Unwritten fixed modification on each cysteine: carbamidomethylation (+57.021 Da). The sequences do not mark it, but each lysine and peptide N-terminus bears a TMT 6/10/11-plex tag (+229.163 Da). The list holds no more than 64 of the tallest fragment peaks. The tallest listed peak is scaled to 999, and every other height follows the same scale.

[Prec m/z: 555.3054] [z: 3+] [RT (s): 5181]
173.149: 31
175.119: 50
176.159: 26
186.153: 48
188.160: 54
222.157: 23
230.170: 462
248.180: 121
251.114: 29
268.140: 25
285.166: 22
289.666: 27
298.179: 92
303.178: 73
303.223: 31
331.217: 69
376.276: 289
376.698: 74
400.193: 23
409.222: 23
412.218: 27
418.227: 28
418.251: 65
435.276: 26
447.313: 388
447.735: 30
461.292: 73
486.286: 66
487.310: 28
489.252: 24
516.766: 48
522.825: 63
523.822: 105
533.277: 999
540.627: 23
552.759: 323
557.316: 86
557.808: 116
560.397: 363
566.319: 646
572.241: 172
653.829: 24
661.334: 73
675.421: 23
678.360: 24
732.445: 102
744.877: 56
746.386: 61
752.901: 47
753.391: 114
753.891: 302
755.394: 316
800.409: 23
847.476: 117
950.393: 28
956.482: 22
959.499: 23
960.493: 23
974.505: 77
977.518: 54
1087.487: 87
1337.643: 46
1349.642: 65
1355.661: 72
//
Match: TSDQRN[Deamidated]GDIAK
Confidence: secure
Calculated mass: 1662.8943 Da | Error: +0.1 ppm | Bond coverage: 10 of 10 | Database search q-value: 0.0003 | Source protein: Ensconsin (MAP7, Q14244) | Location: 620-630 | Protein's organism: Homo sapiens | Observed mass: 1662.894 Da
Ion assignments: 376.276 = y1 | 447.313 = y2 | 560.397 = y3 | 675.421 = y4 | 732.445 = y5 | 847.476 = y6 | 566.319 = y8^2+ | 331.217 = b1 | 418.251 = b2 | 533.277 = b3 | 661.334 = b4 | 409.222 = b5^2+ | 552.759 = b8^2+ | 557.316 = y8-H2O^2+ | 557.808 = y8-NH3^2+ | 800.409 = b5-NH3 | 1087.487 = b8-NH3 | 303.223 = a1 | 285.166 = int(QR) | 400.193 = int(DQR) | 230.170 = intact tag

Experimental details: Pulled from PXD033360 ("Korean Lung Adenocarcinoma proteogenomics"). The analysed material came from Homo sapiens. The sample: material: lung tissue; clinical group: never-smoker lung adenocarcinoma without EGFR or ALK alteration; extract: tryptic peptides, high-pH reversed-phase fraction, global proteome; fraction: 20. The digest was prepared with trypsin. These are HCD spectra acquired on Q Exactive.